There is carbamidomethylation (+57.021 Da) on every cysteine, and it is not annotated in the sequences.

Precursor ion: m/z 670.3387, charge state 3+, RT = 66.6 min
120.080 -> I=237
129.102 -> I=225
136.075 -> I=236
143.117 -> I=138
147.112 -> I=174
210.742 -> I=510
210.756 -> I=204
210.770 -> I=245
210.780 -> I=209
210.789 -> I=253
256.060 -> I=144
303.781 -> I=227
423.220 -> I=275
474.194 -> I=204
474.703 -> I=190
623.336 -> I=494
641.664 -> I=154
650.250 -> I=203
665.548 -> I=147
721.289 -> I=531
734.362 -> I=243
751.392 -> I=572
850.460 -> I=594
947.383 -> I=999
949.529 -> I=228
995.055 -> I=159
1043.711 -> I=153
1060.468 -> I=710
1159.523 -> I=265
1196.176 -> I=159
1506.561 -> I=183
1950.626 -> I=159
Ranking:
  YFSHDAPEIVVQSLFEK (confidence 99%)
Modifications: none
Chemical formula: C94H137N21O28
Matched intensity: 66%
Bond coverage: 9 of 16
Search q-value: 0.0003
Neutral mass: 2007.994 Da
Peaks accounted for: 120.08 (imm F) | 129.10 (y1-H2O) | 136.08 (imm Y) | 147.11 (y1) | 423.22 (y3) | 474.19 (b8^2) | 623.34 (y5) | 650.25 (b5) | 721.29 (b6) | 734.36 (y6-NH3) | 751.39 (y6) | 850.46 (y7) | 947.38 (b8) | 949.53 (y8) | 1060.47 (b9) | 1159.52 (b10)

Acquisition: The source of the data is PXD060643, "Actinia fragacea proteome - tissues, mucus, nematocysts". The specimen is from Actinia fragacea. Recorded for this sample: extract: SDT buffer protein extract, trypsin digest. The peptides come from proteins digested with trypsin. Fragmentation was carried out by HCD, with Q Exactive HF as the instrument.